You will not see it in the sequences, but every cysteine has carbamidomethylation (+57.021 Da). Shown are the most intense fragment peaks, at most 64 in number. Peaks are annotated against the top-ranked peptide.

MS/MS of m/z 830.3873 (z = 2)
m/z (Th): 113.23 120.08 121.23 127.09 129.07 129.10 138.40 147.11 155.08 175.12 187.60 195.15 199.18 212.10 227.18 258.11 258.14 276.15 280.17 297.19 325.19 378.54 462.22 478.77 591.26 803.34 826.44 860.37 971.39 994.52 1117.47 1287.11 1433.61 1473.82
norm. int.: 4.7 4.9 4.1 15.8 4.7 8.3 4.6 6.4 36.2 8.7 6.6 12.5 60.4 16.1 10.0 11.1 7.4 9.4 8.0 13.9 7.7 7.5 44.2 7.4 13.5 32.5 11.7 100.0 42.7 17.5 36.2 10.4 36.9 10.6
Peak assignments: y1 +K at 147.11; y2 +E at 276.15; y4 +GE at 462.22; y5 +E at 591.26; y7 +PD at 803.34; y8 +G at 860.37; y10 +EQ at 1117.47; y13 +STQ at 1433.61; b2 +II at 227.18; y1-H2O at 129.10; y2-H2O at 258.14; y9-NH3 at 971.39; a2 at 199.18; GP-CO internal at 127.09; GP internal at 155.08; QE internal at 258.11
Candidates:
1. IISTQEQGPDEGEEK (prob. 0.99)
Chemical formula: C68H110N18O30
Precursor error: -2.1 ppm
Explained intensity: 74%
Cleavages seen: 8 of 14
Source protein: Amyloid beta precursor protein binding family B member 1 (APBB1, O00213)
Residues: 138-152
Species: Homo sapiens

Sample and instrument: Origin (species): Homo sapiens. Dissociation method: HCD.